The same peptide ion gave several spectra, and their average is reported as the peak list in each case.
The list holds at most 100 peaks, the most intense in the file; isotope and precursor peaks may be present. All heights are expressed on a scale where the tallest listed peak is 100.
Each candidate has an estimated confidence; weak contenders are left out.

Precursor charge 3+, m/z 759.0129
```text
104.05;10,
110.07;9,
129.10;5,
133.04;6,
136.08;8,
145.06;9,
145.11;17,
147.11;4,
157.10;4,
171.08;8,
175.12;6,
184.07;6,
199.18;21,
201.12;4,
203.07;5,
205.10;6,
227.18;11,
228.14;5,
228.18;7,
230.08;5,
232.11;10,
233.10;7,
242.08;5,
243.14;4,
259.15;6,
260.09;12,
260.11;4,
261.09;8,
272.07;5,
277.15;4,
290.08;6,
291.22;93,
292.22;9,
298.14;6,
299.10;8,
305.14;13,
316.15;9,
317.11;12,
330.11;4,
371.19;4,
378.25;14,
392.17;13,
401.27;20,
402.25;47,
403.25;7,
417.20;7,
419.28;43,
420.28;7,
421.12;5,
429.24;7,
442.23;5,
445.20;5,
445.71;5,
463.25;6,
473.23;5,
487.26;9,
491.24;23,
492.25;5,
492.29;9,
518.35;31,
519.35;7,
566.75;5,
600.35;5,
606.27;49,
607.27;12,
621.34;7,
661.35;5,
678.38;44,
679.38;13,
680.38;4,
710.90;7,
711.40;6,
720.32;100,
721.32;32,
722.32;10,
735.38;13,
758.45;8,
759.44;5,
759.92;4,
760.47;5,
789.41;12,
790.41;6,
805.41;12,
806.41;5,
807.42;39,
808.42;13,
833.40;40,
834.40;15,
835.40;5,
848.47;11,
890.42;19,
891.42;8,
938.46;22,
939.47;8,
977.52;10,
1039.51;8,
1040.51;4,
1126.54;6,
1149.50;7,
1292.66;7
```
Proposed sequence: [iTRAQ4plex]-C[Carbamidomethyl]SVDNLGSGDSTMEC[Carbamidomethyl]VQK[iTRAQ4plex] 0.99
Molecular formula: C84[13C]6H151N25[15N]2O35S3; Theoretical neutral mass: 2274.0170 Da; Explained intensity: 77%; Bonds covered: 15 of 17; Order taken from the database: S8-D10
Assignments: b5+ 720.32, y1+ 291.22, b4+ 606.27, y2-NH3+ 402.25, y4+ 678.38, y2+ 419.28, b6+ 833.40, y5+ 807.42, b5+ isotope 721.32, y3+ 518.35, b3+ 491.24, y6+ 938.46, y2-H2O+ 401.27, b7+ 890.42, whole tag 145.11, b6+ isotope 834.40, y5+ isotope 808.42, y4+ isotope 679.38, b2+ 392.17, b1+ 305.14, a6+ 805.41, y5-H2O+ 789.41, internal SGD 260.09, b4+ isotope 607.27, internal GSGD 317.11, internal C[Carbamidomethyl]V-CO 232.11, immonium M 104.05, b5+ 2nd isotope 722.32, internal GS 145.06, y1+ isotope 292.22, b7+ isotope 891.42, internal ME 261.09, y6+ isotope 939.47, y7+ 1039.51, internal TM 233.10, b10+ 1149.50, y2-NH3+ isotope 403.25, y2+ isotope 420.28, y3+ isotope 519.35, a3+ 463.25, immonium C(cam) 133.04, y5-H2O+ isotope 790.41, y8+ 1126.54, internal EC[Carbamidomethyl] 290.08, internal TM-CO 205.10, internal MEC[Carbamidomethyl] 421.12, internal VDNL 442.23, internal SGD-H2O 242.08, b3+ isotope 492.25, b3-H2O+ 473.23, internal DN 230.08, y4-NH3+ 661.35, internal EC[Carbamidomethyl]-H2O 272.07, b6+ 2nd isotope 835.40, internal DS 203.07, internal NL 228.14, a6+ isotope 806.41, internal C[Carbamidomethyl]V 260.11, y4+ 2nd isotope 680.38, a1+ 277.15, y7+ isotope 1040.51

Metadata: The origin of the sample is Plasmodium falciparum. Fragmentation by HCD.